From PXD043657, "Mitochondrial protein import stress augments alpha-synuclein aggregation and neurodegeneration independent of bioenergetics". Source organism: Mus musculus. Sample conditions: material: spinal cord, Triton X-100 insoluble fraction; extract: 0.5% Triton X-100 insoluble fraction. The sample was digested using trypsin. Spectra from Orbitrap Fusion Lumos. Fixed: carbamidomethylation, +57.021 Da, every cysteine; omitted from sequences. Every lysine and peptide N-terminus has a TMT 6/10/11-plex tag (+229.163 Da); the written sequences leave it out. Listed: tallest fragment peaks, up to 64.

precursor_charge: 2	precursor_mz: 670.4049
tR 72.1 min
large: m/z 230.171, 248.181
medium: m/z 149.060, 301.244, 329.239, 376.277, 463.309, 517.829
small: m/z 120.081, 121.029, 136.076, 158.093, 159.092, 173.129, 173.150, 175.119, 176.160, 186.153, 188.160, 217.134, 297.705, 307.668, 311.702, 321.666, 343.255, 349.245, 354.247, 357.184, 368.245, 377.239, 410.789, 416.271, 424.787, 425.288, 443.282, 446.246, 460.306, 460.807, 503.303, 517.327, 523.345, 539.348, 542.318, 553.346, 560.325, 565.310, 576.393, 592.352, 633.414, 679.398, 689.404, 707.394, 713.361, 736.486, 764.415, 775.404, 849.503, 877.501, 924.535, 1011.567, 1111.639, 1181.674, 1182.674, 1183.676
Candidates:
#1 VSSGFGLSK (0.99)
Modified residues: only the fixed ones; Theoretical neutral mass: 1338.7913 Da; Share of listed intensity explained: 46%; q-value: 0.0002; Order taken from the database: none
Marked peaks:
  120.081 immonium F
  230.171 cleaved tag
  301.244 a1
  329.239 b1
  376.277 y1
  416.271 b2
  463.309 y2
  503.303 b3
  542.318 b4-18
  560.325 b4
  576.393 y3
  633.414 y4
  679.398 a5
  707.394 b5
  764.415 b6
  849.503 a7
  877.501 b7
  924.535 y7
  1011.567 y8